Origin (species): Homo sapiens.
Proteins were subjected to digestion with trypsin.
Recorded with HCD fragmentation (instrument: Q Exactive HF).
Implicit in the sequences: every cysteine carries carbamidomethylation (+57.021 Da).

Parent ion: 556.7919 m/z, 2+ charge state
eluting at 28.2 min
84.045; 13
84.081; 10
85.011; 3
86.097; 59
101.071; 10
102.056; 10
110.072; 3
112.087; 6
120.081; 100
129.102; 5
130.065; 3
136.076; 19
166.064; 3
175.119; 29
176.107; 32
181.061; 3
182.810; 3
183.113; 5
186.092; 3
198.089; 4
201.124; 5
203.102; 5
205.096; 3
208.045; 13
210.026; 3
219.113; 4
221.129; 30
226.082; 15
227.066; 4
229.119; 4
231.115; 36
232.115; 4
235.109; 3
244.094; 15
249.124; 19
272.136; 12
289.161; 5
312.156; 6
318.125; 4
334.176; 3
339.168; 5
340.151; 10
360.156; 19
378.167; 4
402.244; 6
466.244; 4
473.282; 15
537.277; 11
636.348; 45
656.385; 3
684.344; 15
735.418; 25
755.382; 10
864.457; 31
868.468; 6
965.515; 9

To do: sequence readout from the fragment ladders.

Since the precursor at m/z 556.7919 has charge 2+, its neutral mass is 1111.569 Da.

The y series goes from the C-terminus, and its starting value is water plus a proton (19.018):
y1 175.119: +156.101 = R
y2 289.161: +114.042 = N
y3 402.244: +113.083 = L/I
y4 473.282: +71.038 = A
y5 636.348: +163.066 = Y
y6 735.418: +99.070 = V
y7 864.457: +129.039 = E
y8 965.515: +101.058 = T
Final y -> MH+: 147.06 = F

b ladder as read from the N-terminus, with a proton (1.007) as the base:
b2 249.124: +248.117 = a gap that may be F + T (this step gives no order)
b3 378.167: +129.043 = E

The assignment is FTEVYAINR, and calculation gives its mass as 1111.566 Da. The mass differences alone cannot distinguish L from I.

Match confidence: near certain, 99%
Annotated peaks:
175.119 y1 +R
289.161 y2 +N
402.244 y3 +I
473.282 y4 +A
636.348 y5 +Y
735.418 y6 +V
864.457 y7 +E
965.515 y8 +T
249.124 b2 +FT
378.167 b3 +E
272.136 y2-NH3
231.115 b2-H2O
360.156 b3-H2O
221.129 a2
201.124 internal EV-CO
229.119 internal EV
235.109 internal YA
334.176 internal VYA
84.045 imm(E-H2O)
86.097 imm(L/I)
102.056 imm(E)
112.087 imm(R-NH3)
120.081 imm(F)
136.076 imm(Y)
Likely interfering peptide: QDIAFAYQR/2 at m/z 556.28, with b2 244.094, y3 466.244, y4 537.277, y5 684.344, y6 755.382, y7 868.468